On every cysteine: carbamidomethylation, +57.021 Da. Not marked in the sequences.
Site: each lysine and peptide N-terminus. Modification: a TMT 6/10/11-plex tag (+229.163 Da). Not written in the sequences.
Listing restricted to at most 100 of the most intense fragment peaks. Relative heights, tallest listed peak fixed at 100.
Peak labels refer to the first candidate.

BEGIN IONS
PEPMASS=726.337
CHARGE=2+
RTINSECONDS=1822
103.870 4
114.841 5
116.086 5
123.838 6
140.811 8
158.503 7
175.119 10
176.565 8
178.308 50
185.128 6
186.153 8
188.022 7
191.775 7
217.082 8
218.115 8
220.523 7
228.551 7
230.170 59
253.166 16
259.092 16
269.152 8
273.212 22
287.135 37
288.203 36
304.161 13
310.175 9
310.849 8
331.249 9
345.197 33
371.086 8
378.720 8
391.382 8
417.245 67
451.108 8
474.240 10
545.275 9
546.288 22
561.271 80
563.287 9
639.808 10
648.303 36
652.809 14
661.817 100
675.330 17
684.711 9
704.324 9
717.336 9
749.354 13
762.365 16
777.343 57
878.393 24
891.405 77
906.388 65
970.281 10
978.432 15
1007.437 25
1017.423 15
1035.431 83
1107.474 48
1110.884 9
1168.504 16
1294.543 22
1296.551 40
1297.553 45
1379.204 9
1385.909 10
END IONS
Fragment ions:
ion	m/z
b7	1035.431
b3	561.271
y7	891.405
y3	417.245
b6	906.388
tag ion	230.170
b5	777.343
y9	1107.474
y2-17	287.135
b4	648.303
b1	345.197
a7	1007.437
a6	878.393
y4	546.288
y5	675.330
int. EE	259.092
b7-18	1017.423
b9^2	652.809
y2	304.161
a5	749.354
p-18^2	717.336
int. TD	217.082
Ranking: {"DTDSEEEIRE": "almost certain"}
PTMs: only the fixed ones | Calculated monoisotopic mass: 1450.6626 Da | Bonds covered: 8 of 9 | Precursor neutral mass: 1450.659 Da | Termini: one end was not made by the enzyme | Stretches of unproven order: T2-D3

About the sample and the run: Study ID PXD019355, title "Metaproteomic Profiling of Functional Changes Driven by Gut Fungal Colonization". Organism of origin: Mus musculus. Conditions of this sample: material: jejunal tissue. The protein sample was treated with trypsin for digestion. Data were collected with HCD fragmentation on Orbitrap Fusion Lumos.